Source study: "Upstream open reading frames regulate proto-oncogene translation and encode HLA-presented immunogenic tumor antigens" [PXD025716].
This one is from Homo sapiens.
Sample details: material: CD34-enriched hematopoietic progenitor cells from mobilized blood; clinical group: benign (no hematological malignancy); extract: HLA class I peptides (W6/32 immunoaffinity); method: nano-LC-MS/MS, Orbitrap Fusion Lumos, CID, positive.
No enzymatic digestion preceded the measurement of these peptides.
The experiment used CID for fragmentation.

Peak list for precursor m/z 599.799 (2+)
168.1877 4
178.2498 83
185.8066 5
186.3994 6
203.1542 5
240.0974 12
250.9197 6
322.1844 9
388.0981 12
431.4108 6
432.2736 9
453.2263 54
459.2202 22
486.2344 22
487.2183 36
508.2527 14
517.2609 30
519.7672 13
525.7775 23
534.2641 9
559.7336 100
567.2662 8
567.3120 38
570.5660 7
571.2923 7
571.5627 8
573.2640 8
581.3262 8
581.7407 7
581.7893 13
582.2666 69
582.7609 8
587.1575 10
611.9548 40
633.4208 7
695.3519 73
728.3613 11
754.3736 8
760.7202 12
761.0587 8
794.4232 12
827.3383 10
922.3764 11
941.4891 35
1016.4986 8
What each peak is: 322.1844: y2 +RF, 453.2263: y3 +M, 582.2666: y4 +E, 695.3519: y5 +L, 794.4232: y6 +V, 941.4891: y7 +F, 517.2609: b8²⁺, 240.0974: b2-H2O, 486.2344: b4-H2O, 487.2183: b4-NH3, 728.3613: b6-H2O, 1016.4986: b8-NH3, 508.2527: b8-H2O²⁺
Candidate sequences:
  QEFVLEMRF, secure, 99%
Calculated monoisotopic mass: 1197.5852 Da
Share of listed intensity explained: 43%
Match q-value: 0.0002
Source protein: Rab3 GTPase-activating protein catalytic subunit (RAB3GAP1, Q15042)
Protein positions: 482-490
Measured neutral mass: 1197.583 Da